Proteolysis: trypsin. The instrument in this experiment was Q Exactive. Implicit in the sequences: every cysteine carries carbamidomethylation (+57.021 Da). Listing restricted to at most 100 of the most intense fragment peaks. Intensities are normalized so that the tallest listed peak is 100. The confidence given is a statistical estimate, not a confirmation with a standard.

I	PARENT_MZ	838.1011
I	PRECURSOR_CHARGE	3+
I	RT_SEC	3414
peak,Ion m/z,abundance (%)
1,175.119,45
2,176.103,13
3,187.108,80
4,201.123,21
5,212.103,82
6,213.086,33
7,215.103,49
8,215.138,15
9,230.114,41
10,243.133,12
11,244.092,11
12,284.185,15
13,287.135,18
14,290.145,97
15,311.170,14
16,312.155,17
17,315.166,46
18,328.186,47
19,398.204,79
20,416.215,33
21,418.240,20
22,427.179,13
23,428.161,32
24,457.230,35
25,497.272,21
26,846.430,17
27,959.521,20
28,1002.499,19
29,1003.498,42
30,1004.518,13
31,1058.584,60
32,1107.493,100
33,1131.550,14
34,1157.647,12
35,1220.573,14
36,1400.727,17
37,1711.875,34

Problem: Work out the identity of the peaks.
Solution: y1 = 175.119; b2 = 187.108; int(TV) = 201.123; int(QT-H2O) = 212.103; int(PD) = 213.086; int(DV) = 215.103; int(QT) = 230.114; int(DQ) = 244.092; int(TGQ) = 287.135; y2 = 290.145; int(PDV) = 312.155; b3 = 315.166; int(VLD) = 328.186; b4-H2O = 398.204; b4 = 416.215; y3 = 418.240; int(PDVD) = 427.179; int(VLDE) = 457.230; b5-H2O = 497.272; y7 = 846.430; y8 = 959.521; y9 = 1058.584; y10 = 1157.647; y12 = 1400.727; y15 = 1711.875

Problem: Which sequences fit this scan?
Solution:
* SVQTVTGQPDVDQVVLDEAIKN[Deamidated]R	secure

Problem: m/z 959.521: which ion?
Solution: The peak at m/z 959.521 is the ion y8, which here means the last 8 residues (LDEAIKNR), charge 1+.

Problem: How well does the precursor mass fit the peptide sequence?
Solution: From the calculated m/z, 838.1012, an error of -0.1 ppm follows.

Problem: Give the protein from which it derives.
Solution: Probable L,D-transpeptidase YbiS (ybiS, P0AAY0), residues 276 to 298.